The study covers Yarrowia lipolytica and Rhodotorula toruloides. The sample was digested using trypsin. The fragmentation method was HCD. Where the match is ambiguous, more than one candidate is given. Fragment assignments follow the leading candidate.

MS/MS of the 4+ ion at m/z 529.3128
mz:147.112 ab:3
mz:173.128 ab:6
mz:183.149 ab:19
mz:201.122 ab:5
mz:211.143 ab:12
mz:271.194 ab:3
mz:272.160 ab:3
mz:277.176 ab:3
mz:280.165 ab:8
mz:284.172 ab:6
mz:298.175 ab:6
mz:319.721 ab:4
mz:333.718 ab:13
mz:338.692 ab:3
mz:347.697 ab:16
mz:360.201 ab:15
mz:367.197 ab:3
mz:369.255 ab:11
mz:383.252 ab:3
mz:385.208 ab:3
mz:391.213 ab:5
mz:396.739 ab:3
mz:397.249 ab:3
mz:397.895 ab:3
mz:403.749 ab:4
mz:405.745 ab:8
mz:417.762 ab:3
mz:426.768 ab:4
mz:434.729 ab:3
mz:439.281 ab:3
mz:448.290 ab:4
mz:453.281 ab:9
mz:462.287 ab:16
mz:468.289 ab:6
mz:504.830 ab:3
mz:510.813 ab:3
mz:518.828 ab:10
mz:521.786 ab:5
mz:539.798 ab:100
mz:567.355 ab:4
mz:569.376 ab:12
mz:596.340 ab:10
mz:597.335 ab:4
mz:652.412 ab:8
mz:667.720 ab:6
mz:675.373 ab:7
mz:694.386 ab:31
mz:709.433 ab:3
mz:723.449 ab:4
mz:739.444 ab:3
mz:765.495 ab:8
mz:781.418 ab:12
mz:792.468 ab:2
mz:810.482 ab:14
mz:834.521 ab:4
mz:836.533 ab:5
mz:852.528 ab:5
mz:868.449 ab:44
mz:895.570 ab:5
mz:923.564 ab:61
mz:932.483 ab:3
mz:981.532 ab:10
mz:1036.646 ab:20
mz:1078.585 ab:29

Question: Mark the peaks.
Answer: y1 +K (147.112); y2 +H (284.172); y4 +AL (468.289); y5 +E (597.335); y6 +P (694.386); y6^2 (347.697); y7 +S (781.418); y7^2 (391.213); y8 +S (868.449); y8^2 (434.729); y9 +L (981.532); y10 +P (1078.585); y10^2 (539.798); y10^3 (360.201); y11^2 +L (596.340); y11^3 (397.895); y13^2 +SA (675.373); y19^3 (667.720); b2 +IS (201.122); b5 +IRV (569.376); b6^2 +P (333.718); b7 +V (765.495); b7^2 (383.252); b8 +S (852.528); b8^2 (426.768); b9 +A (923.564); b9^2 (462.287); b10 +L (1036.646); b10^2 (518.828); b11^2 +P (567.355); y6-H2O^2 (338.692); b4-NH3 (453.281); b8-H2O (834.521); b8-H2O^2 (417.762); a2 (173.128); a9 (895.570); internal LP-CO (183.149); internal LP (211.143); internal SAL (272.160); internal PLS-H2O (280.165); internal PLS (298.175); internal PLSS (385.208)

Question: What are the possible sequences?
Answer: ISIRVPVSALPLSSPEALHK
Estimated confidence: 99%
Alternatives: none

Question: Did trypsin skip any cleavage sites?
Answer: The sequence shows 1: after R4.